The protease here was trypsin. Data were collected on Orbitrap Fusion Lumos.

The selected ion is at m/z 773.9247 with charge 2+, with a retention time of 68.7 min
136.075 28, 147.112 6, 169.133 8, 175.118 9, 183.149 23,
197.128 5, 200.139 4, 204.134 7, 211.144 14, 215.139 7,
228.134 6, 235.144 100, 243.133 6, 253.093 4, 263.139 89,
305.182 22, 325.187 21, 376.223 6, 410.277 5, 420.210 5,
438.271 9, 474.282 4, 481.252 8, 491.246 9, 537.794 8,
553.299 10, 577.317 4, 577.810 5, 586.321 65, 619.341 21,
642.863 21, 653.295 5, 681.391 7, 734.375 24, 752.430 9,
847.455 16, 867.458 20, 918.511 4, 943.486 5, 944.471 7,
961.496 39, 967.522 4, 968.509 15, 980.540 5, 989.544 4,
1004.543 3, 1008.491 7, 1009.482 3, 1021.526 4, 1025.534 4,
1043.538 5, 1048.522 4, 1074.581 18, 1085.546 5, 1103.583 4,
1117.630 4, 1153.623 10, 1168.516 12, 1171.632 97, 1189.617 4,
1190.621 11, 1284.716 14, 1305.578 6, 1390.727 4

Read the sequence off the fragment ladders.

The precursor's neutral mass is 1545.835 Da, given m/z 773.9247 and charge 2+.

y-ion series, C-terminus onward, starting at 19.018 (water plus a proton):
y1 147.112: +128.094 = K
y2 204.134: +57.022 = G
y3 305.182: +101.048 = T
y4 420.210: +115.028 = D
y5 491.246: +71.036 = A
y6 619.341: +128.095 = K
y7 734.375: +115.034 = D
y8 847.455: +113.080 = L/I
y9 961.496: +114.041 = N
y10 1074.581: +113.085 = L/I
y11 1171.632: +97.051 = P
y12 1284.716: +113.084 = L/I
From: last y ion; to: whole peptide (MH+); difference: 262.13 = possibly V + Y

Here is the b series, read from the N-terminus and starting from a proton (1.007):
b2 263.139: +262.132 = possibly V + Y
b3 376.223: +113.084 = L/I

That gives (262.132 Da)LPLNLDKADTGK; these steps do not settle the rest. I and L are not distinguished.

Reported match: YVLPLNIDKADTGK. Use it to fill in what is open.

Gap 262.132 -> YV (262.132)
Peptide mass: 1545.840 Da (calculated).

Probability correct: 99%
Fragment annotation: imm Y at 136.075, y1 at 147.112, internal-LP-CO at 183.149, internal-KA at 200.139, y2 at 204.134, internal-LP at 211.144, internal-LN at 228.134, a2 at 235.144, b2 at 263.139, y3 at 305.182, internal-PLN at 325.187, b3 at 376.223, y4 at 420.210, internal-LPLN at 438.271, y9++ at 481.252, y5 at 491.246, y10++ at 537.794, internal-PLNID at 553.299, y11-H2O++ at 577.317, y11-NH3++ at 577.810, y11++ at 586.321, y6 at 619.341, y12++ at 642.863, internal-PLNIDK at 681.391, y7 at 734.375, y8 at 847.455, y9-H2O at 943.486, y9-NH3 at 944.471, y9 at 961.496, y10 at 1074.581, y11-H2O at 1153.623, y11 at 1171.632, y12 at 1284.716